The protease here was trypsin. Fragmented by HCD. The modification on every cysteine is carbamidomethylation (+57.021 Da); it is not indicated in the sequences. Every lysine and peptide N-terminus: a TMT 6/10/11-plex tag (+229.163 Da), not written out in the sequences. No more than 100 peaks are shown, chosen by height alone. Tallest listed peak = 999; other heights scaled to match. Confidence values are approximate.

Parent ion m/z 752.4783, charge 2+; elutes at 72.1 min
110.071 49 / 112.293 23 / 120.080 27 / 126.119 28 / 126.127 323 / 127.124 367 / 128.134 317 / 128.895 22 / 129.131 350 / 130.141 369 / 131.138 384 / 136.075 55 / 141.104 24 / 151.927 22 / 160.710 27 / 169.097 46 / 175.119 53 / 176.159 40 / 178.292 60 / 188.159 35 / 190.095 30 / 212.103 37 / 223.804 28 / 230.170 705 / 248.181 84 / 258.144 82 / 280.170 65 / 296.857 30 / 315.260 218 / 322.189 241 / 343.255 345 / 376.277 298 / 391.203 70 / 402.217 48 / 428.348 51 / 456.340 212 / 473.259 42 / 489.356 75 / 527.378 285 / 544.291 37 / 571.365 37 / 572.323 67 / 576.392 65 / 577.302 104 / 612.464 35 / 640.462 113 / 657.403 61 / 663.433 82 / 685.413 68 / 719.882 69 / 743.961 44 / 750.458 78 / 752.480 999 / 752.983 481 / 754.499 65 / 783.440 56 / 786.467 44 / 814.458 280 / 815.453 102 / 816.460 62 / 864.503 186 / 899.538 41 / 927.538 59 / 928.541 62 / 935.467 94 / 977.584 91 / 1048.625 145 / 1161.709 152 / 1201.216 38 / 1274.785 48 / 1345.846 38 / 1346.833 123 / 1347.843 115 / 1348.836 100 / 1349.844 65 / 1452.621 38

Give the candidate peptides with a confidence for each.
ILAINSSSLK
Conf.: near certain

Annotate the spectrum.
y1 +K = 376.28 | y2 +L = 489.36 | y3 +S = 576.39 | y4 +S = 663.43 | y5 +S = 750.46 | y6 +N = 864.50 | y7 +I = 977.58 | y8 +A = 1048.63 | y9 +L = 1161.71 | b1 +I = 343.26 | b2 +L = 456.34 | b3 +A = 527.38 | b4 +I = 640.46 | b5 +N = 754.50 | a1 = 315.26 | a2 = 428.35 | a4 = 612.46 | precursor++ = 752.48 | cleaved tag = 230.17 | reporter ion = 126.12 | reporter ion = 126.13 | reporter ion = 127.12 | reporter ion = 128.13 | reporter ion = 129.13 | reporter ion = 130.14 | reporter ion = 131.14 | precursor++ 13C = 752.98